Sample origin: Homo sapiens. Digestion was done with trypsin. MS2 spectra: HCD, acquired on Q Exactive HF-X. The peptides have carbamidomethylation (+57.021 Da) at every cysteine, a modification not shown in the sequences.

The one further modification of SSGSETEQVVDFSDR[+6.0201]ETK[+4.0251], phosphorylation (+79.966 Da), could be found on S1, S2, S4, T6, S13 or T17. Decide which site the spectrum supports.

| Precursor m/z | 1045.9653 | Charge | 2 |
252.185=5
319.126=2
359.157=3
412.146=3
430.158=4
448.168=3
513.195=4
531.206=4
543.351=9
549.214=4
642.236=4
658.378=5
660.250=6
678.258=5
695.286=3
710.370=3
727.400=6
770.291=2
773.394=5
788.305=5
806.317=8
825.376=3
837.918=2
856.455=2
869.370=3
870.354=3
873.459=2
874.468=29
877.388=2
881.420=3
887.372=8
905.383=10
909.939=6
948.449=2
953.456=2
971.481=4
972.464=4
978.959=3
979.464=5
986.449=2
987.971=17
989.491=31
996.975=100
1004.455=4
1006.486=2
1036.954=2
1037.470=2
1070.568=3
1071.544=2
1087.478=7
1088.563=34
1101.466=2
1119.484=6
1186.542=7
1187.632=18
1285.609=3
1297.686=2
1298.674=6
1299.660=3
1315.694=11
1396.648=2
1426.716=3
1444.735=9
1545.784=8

Fits S13, not T17: y(2)+ at 252.185, y(4)+ at 543.351 and y(5)+ at 658.378. The site that agrees with b(8)+ at 806.317, b(9)+ at 905.383 and y(8)+ at 1087.478 is S13 and not T6. The site that agrees with b(8)+ at 806.317, b(9)+ at 905.383 and y(8)+ at 1087.478 is S13 and not S4. The modified site is S13, giving SSGSETEQVVDFS[+79.9663]DR[+6.0201]ETK[+4.0251].

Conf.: 0.99
What each peak is:
252.185	y(2)+
543.351	y(4)+
658.378	y(5)+
825.376	y(6)+
1087.478	y(8)+
1186.542	y(9)+
1285.609	y(10)+
319.126	b(4)+
448.168	b(5)+
549.214	b(6)+
678.258	b(7)+
806.317	b(8)+
905.383	b(9)+
1004.455	b(10)+
1119.484	b(11)+
727.400	y(6)-H3PO4+
874.468	y(7)-H3PO4+
989.491	y(8)-H3PO4+
1088.563	y(9)-H3PO4+
1187.632	y(10)-H3PO4+
1315.694	y(11)-H3PO4+
1396.648	y(11)-NH3+
1444.735	y(12)-H3PO4+
1545.784	y(13)-H3PO4+
773.394	y(13)-H3PO4++
837.918	y(14)-H3PO4++
909.939	y(16)-H3PO4++
953.456	y(17)-H3PO4++
430.158	b(5)-H2O+
531.206	b(6)-H2O+
660.250	b(7)-H2O+
788.305	b(8)-H2O+
887.372	b(9)-H2O+
986.449	b(10)-H2O+
1101.466	b(11)-H2O+
877.388	a(9)+
996.975	precursor-H3PO4++
1036.954	precursor-H2O++
359.157	internal TEQ